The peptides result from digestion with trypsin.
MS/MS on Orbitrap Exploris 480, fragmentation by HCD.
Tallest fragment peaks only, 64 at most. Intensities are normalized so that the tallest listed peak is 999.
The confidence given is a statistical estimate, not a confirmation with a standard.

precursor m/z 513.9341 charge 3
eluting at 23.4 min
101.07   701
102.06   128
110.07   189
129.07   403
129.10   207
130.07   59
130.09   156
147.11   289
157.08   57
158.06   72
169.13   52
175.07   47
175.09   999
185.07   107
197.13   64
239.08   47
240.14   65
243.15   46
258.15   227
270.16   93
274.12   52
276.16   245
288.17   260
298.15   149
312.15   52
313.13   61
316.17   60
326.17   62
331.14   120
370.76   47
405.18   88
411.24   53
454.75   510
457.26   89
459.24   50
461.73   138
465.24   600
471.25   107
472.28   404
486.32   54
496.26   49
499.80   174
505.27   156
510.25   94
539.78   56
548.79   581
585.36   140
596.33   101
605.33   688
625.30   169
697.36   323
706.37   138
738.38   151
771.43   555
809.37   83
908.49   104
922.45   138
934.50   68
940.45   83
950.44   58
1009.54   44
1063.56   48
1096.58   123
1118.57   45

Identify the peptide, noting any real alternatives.
GAW(ox)LSTHGELPVEK, 0.90

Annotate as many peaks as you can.
- 101.07: a2+
- 102.06: imm. E
- 110.07: imm. H
- 129.07: b2+
- 129.10: y1-H2O+
- 130.07: y2-NH3++
- 130.09: y1-NH3+
- 147.11: y1+
- 169.13: int. PV-CO
- 197.13: int. PV
- 258.15: y2-H2O+
- 274.12: int. AW(ox)
- 276.16: y2+
- 288.17: int. W(ox)L-CO
- 313.13: b3-H2O+
- 316.17: int. W(ox)L
- 326.17: int. PVE
- 331.14: b3+
- 454.75: y8++
- 471.25: y12+++
- 472.28: y4+
- 496.26: y9-H2O++
- 505.27: y9++
- 539.78: y10-H2O++
- 548.79: y10++
- 585.36: y5+
- 596.33: y11-H2O++
- 605.33: y11++
- 697.36: y12-H2O++
- 706.37: y12++
- 771.43: y7+
- 908.49: y8+
- 1009.54: y9+
- 1096.58: y10+